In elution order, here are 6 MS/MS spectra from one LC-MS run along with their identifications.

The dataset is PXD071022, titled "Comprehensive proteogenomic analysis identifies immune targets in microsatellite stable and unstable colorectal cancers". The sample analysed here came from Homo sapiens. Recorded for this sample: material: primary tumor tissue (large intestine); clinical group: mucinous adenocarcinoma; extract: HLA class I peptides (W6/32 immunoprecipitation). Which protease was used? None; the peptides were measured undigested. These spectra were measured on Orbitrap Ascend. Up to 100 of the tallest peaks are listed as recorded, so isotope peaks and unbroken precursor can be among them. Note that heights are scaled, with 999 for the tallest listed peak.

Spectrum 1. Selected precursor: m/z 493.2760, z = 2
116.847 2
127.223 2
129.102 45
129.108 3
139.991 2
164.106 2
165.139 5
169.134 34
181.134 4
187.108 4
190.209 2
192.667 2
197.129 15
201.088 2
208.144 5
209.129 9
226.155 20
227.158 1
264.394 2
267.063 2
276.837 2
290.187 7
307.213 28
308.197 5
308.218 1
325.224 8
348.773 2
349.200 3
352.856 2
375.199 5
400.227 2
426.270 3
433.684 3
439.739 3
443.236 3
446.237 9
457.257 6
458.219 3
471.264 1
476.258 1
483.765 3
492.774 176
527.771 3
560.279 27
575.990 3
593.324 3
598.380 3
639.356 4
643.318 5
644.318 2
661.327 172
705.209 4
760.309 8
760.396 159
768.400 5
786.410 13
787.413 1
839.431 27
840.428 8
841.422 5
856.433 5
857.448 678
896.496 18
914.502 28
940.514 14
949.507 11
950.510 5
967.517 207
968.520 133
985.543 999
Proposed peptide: KPVTNAREA, 99%
Modifications: none
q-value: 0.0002
Peak annotations: y3+ at 375.20; y4+ at 446.24; y5+ at 560.28; y6+ at 661.33; y7+ at 760.40; y8+ at 857.45; b2+ at 226.16; b3+ at 325.22; b4+ at 426.27; b8+ at 896.50; y2-H2O+ at 201.09; y6-H2O+ at 643.32; y8-H2O+ at 839.43; b2-H2O+ at 208.14; b2-NH3+ at 209.13; b3-H2O+ at 307.21; b3-NH3+ at 308.20; p+ at 985.54; int. PV-CO at 169.13; int. PV at 197.13; int. TNAR at 443.24; int. PVTNAR at 639.36; b2+ M+1 at 227.16; b3-H2O+ M+1 at 308.22; y6-H2O+ M+1 at 644.32; y8-H2O+ M+1 at 840.43

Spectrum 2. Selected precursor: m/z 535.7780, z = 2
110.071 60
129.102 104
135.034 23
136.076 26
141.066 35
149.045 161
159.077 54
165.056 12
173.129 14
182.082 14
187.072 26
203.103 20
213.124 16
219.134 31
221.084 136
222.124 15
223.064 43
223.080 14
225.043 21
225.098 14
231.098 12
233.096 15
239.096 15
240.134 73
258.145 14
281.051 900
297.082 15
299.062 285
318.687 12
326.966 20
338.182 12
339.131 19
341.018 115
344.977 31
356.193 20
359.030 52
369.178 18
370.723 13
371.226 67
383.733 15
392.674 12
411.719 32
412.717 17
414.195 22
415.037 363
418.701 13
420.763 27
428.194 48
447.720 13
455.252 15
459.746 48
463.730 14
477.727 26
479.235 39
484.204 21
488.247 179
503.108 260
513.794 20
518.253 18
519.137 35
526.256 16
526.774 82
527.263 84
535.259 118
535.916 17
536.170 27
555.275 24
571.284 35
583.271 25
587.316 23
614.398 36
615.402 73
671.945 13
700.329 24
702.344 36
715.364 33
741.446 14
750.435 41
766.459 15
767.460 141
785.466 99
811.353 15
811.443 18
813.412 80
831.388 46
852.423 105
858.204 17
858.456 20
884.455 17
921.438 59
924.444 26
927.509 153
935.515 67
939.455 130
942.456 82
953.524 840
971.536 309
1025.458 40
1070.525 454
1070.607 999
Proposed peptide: KELESQHSI, 90%
Modifications: none
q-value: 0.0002
Peak annotations: y2+ at 219.13; y3+ at 356.19; y5+ at 571.28; y6+ at 700.33; y7+ at 813.41; y8+ at 942.46; b2+ at 258.15; b3+ at 371.23; b6+ at 715.36; b7+ at 852.42; b8+ at 939.46; y3-H2O+ at 338.18; y8-H2O+ at 924.44; b2-H2O+ at 240.13; b8-H2O+ at 921.44; p-H2O++ at 526.77; p-NH3++ at 527.26; imm H at 110.07

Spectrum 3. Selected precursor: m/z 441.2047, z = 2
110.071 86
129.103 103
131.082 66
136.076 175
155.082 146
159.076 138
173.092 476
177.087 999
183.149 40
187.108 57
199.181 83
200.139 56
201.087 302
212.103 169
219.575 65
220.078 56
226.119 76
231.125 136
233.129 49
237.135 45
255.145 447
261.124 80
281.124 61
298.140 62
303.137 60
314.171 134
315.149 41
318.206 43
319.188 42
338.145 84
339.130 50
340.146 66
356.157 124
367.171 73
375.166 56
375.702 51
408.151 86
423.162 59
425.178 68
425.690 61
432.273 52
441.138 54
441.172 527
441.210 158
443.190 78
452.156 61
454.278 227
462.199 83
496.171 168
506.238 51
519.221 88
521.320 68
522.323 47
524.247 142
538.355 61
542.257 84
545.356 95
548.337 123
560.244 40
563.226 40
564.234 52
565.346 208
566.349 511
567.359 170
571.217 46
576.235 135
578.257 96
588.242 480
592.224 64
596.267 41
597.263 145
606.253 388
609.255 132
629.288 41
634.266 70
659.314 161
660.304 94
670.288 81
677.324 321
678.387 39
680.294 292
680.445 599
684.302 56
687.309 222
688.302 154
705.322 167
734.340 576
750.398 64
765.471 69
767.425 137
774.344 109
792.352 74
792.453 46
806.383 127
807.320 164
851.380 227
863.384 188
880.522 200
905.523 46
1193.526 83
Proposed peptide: YPNSGSVSA, 98%
Modifications: none
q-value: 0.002
Peak annotations: y2+ at 177.09; b2+ at 261.12; b3+ at 375.17; b4+ at 462.20; b5+ at 519.22; b6+ at 606.25; b7+ at 705.32; b8+ at 792.35; y2-H2O+ at 159.08; b6-H2O+ at 588.24; b7-H2O+ at 687.31; b8-H2O+ at 774.34; a2+ at 233.13; a6+ at 578.26; a7+ at 677.32; int. PNSG at 356.16; int. PNSGS at 443.19; int. PNSGSV at 542.26; imm Y at 136.08

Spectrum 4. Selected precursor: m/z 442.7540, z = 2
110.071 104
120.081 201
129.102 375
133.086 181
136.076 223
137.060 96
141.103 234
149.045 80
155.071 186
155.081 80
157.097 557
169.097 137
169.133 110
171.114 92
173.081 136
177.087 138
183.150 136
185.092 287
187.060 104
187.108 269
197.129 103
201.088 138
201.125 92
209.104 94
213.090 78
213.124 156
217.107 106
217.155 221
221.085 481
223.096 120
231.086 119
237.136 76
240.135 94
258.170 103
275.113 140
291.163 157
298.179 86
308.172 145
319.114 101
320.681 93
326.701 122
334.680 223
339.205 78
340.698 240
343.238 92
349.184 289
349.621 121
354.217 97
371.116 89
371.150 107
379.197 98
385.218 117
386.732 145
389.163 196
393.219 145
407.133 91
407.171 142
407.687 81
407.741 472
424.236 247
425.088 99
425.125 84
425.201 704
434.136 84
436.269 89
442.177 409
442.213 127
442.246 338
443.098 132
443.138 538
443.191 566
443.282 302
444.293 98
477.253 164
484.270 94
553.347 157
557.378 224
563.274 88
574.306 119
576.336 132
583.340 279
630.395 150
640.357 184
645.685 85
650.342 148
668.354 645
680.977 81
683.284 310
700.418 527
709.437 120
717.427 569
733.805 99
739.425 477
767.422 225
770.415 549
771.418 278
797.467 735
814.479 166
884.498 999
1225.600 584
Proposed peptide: SPFKAHVV, 99%
Modifications: none
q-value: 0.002
Peak annotations: y2+ at 217.16; y3+ at 354.22; y5+ at 553.35; y6+ at 700.42; y7+ at 797.47; b2+ at 185.09; b6+ at 668.35; b6++ at 334.68; b7+ at 767.42; b6-H2O+ at 650.34; a2+ at 157.10; a6+ at 640.36; a7+ at 739.43; p+ at 884.50; int. AHV at 308.17; int. KAHV at 436.27; int. FKAH at 484.27; imm H at 110.07; imm F at 120.08

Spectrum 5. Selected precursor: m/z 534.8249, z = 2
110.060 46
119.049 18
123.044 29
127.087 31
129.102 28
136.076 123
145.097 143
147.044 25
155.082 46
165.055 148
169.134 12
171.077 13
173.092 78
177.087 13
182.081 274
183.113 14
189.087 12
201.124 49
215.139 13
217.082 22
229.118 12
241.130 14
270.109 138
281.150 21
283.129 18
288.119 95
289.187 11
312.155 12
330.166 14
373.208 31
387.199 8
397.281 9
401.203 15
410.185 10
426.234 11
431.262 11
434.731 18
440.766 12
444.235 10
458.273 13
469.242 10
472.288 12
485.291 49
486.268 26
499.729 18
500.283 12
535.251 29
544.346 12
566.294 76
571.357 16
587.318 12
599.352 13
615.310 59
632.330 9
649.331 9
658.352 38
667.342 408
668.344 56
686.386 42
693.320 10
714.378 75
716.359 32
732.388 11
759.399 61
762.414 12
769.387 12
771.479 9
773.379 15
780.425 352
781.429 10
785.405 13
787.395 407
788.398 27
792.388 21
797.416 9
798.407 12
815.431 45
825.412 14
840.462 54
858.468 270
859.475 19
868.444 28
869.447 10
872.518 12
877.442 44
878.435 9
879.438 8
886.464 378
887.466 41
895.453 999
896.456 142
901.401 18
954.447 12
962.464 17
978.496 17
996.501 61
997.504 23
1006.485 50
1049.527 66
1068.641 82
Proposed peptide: VPTNIIAAKAA, 90%
Modifications: none
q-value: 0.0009
Peak annotations: y3+ at 289.19; y5+ at 431.26; y6+ at 544.35; y8+ at 771.48; y9+ at 872.52; y10++ at 485.29; a2+ at 169.13; p+ at 1068.64
Another precursor seems to contribute: ATDLTREVY [z=2] - b2+ at 173.09; y1+ at 182.08; y2+ at 281.15; b3+ at 288.12; b4+ at 401.20; y4+ at 566.29; b6+ at 658.35; y5+ at 667.34; y6+ at 780.43; b7+ at 787.40; b8+ at 886.46; y7+ at 895.45; y8+ at 996.50

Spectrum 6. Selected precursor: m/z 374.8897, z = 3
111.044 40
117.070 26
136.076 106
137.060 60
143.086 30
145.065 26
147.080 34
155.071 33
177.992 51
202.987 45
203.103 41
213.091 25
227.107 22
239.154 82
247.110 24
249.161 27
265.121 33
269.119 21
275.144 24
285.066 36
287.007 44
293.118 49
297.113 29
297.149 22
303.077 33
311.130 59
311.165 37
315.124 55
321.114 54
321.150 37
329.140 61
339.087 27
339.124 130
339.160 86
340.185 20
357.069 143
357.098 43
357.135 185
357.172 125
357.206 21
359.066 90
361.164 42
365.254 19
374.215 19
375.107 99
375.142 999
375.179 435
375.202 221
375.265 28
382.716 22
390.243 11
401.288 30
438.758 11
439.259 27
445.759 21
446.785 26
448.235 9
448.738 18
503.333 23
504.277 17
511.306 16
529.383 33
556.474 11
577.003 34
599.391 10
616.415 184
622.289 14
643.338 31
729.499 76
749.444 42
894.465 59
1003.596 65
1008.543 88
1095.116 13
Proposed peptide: TEYLSKLRL, 99%
Modifications: none
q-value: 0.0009
Peak annotations: y3+ at 401.29; y4+ at 529.38; y5+ at 616.42; y6+ at 729.50; y6++ at 365.25; y7++ at 446.79; y8++ at 511.31; y5-NH3+ at 599.39; y8-H2O+ at 1003.60; a2+ at 203.10; imm Y at 136.08